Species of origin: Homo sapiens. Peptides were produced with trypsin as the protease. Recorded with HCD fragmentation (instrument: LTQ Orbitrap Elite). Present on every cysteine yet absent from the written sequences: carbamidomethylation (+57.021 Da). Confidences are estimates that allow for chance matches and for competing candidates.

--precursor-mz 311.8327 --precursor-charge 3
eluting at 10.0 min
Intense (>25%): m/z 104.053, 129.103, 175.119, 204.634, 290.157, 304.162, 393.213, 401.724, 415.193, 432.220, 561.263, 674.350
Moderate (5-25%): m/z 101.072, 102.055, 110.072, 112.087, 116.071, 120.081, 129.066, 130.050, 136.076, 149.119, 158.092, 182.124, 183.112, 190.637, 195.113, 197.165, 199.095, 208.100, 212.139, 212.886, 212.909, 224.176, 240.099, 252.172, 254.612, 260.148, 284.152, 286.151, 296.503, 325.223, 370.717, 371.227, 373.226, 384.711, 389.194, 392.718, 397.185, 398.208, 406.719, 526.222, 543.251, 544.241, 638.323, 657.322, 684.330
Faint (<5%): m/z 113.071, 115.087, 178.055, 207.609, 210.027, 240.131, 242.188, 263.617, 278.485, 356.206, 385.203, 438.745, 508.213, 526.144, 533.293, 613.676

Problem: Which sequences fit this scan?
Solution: MKLEQER, 0.99

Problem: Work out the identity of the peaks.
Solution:
101.072 immonium Q
102.055 immonium E
104.053 immonium M
112.087 immonium R-NH3
158.092 y1-NH3+
175.119 y1+
207.609 y3-H2O++
208.100 y3-NH3++
242.188 int(KL)
286.151 y2-H2O+
304.162 y2+
371.227 int(KLE)
373.226 b3+
392.718 y6-H2O++
393.213 y6-NH3++
401.724 y6++
415.193 y3-NH3+
432.220 y3+
543.251 y4-H2O+
544.241 y4-NH3+
561.263 y4+
657.322 y5-NH3+
674.350 y5+

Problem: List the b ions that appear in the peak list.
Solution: b3.

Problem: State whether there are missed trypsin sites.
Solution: 1: after K2.

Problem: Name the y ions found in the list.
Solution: y1, y2, y3, y4, y5 and y6.